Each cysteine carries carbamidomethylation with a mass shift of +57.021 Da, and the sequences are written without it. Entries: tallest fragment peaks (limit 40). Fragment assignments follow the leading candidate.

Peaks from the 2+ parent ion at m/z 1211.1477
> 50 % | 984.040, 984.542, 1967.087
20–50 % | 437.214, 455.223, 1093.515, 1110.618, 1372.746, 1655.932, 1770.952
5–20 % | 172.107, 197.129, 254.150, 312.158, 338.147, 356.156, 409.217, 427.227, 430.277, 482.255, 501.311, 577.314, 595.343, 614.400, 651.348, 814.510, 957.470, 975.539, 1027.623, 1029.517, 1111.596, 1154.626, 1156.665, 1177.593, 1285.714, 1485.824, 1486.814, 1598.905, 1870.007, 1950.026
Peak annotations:
430.277 y_4
501.311 y_5
614.400 y_6
814.510 y_8
1027.623 y_10
1156.665 y_11
1285.714 y_12
1372.746 y_13
1485.824 y_14
1598.905 y_15
1655.932 y_16
1770.952 y_17
1870.007 y_18
1967.087 y_19
984.040 y_19^2
1110.618 y_22^2
356.156 b_5
455.223 b_6
651.348 b_8
1950.026 y_19-NH3
975.539 y_19-NH3^2
338.147 b_5-H2O
437.214 b_6-H2O
427.227 a_6
197.129 int VP
254.150 int PGV
595.343 int PVN[Deamidated]GLI
984.542 y_19^2 iso1
Proposed peptide: GGSPGVPVN[Deamidated]GLISEENVSLLAAALR
P(correct): 99%
Close rivals: none
Molecular formula: C105H177N29O36
Calculated mass: 2420.2911 Da
Precursor error: -4.2 ppm
Bond coverage: 16 of 24
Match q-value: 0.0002
Source protein: Monofunctional C1-tetrahydrofolate synthase, mitochondrial (Mthfd1l, G3GU10)
Position in protein: 299-323
Taxon: Cricetulus griseus
Neutral mass: 2420.281 Da

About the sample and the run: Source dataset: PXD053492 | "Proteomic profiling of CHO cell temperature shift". The sample originates from Cricetulus griseus. The sample: strain: CHO-K1 (monoclonal antibody producing); material: cells; medium: SFM-II; treatment: 37 °C (no shift). The protease used was trypsin. Fragmentation by HCD; spectra measured on Orbitrap Eclipse.